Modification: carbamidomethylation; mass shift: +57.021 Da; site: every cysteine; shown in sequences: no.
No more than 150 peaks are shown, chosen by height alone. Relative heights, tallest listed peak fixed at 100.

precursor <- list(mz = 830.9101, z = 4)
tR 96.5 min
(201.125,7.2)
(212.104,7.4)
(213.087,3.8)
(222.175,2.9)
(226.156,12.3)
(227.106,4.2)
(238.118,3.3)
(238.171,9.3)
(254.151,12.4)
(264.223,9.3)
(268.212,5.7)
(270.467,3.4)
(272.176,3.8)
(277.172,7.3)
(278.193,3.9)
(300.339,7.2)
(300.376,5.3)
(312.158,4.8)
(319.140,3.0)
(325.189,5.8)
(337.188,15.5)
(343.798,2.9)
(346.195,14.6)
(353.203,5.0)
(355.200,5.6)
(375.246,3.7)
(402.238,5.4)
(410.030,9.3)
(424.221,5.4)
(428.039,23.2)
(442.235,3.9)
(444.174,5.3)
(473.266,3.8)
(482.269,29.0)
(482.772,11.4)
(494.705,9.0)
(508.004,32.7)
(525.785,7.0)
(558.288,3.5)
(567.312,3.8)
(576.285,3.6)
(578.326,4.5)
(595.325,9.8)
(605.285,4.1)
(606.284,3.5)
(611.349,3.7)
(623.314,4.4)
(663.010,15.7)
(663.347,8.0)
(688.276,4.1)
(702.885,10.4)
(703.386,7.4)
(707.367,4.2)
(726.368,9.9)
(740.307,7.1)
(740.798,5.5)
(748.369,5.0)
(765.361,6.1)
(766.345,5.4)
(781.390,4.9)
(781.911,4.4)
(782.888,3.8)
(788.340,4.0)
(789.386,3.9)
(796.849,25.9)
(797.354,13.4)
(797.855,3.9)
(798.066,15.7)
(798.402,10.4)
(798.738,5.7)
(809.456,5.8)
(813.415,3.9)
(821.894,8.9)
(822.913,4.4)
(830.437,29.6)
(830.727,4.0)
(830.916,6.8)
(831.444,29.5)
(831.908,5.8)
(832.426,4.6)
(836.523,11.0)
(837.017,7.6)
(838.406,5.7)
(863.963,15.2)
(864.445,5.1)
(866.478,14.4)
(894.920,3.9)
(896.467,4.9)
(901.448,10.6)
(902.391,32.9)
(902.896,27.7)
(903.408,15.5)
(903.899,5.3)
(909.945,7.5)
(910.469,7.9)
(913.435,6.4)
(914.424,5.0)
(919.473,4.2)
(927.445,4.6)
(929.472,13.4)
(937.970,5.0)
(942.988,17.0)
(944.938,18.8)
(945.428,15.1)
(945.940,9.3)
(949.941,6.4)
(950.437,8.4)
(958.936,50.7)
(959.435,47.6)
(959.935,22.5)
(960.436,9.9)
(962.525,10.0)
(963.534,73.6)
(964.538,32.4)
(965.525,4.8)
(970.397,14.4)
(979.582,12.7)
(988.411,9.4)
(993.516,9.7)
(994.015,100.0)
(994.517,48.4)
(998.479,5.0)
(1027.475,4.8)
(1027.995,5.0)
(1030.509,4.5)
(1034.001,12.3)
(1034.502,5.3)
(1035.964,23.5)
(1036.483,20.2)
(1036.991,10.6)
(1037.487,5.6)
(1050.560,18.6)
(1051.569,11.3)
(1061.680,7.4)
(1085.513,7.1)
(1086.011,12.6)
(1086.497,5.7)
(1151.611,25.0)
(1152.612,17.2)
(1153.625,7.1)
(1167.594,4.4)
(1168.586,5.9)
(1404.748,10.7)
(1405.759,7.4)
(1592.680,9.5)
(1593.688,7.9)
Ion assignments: int VT at 201.125 | int PN at 212.104 | y2 at 238.171 | int PGV at 254.151 | b2 at 277.172 | int LPN at 325.189 | b3-H3PO4 at 346.195 | y3 at 353.203 | int PGVT at 355.200 | int QTPP at 424.221 | b3 at 444.174 | y9-H2O++ at 473.266 | y9++ at 482.269 | y9++ iso1 at 482.772 | b8++ at 494.705 | y10++ at 525.785 | y11-H2O++ at 567.312 | y5 at 595.325 | int PPCHL at 605.285 | y14++ at 702.885 | y14++ iso1 at 703.386 | b12++ at 740.307 | b13-NH3++ at 788.340 | b7-H3PO4 at 789.386 | b13++ at 796.849 | b13++ iso1 at 797.354 | b13++ iso2 at 797.855 | y7 at 809.456 | y8 at 866.478 | b15++ at 902.391 | b15++ iso1 at 902.896 | b16-H3PO4++ at 909.945 | b16-H2O++ at 949.941 | b16-NH3++ at 950.437 | b16++ at 958.936 | b16++ iso1 at 959.435 | b16++ iso2 at 959.935 | b16++ iso3 at 960.436 | y9 at 963.534 | y9 iso1 at 964.538 | b8-H2O at 970.397 | b8 at 988.411 | b18-NH3++ at 1027.475 | b18++ at 1035.964 | y10 at 1050.560 | y10 iso1 at 1051.569 | b19++ at 1085.513 | b19++ iso1 at 1086.011 | y11 at 1151.611 | y11 iso1 at 1152.612 | y11 iso2 at 1153.625 | y14 at 1404.748 | y14 iso1 at 1405.759 | b13 at 1592.680 | b13 iso1 at 1593.688
Plausible peptides:
1. R(+6.02)NS(+79.97)PM(+15.99)AQTPPCHLPNIPGVTSPGTLIEDSK(+4.03) (98%)
Modifications: a heavy SILAC label on R1, phosphorylation on S3, oxidation on M5 and a SILAC label on K30; Chemical formula: C131[13C]6H221[2H]4N40O49PS2; Monoisotopic mass: 3319.5975 Da; Precursor mass error: +4.1 ppm; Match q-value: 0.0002; Protein match: Eukaryotic translation initiation factor 4E-binding protein 2 (EIF4EBP2, Q13542); Species: Homo sapiens; Observed mass: 3319.611 Da; Stretches of unproven order: R1-N2, P4-T8, P9-H12, P14-N15, P17-G18, T24-L25, I26-E27, S29-K30

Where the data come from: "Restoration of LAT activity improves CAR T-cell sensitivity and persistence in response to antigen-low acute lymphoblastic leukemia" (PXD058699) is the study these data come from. Sample from Homo sapiens. Proteins were digested with trypsin. Which instrument and fragmentation? Q Exactive HF-X and HCD.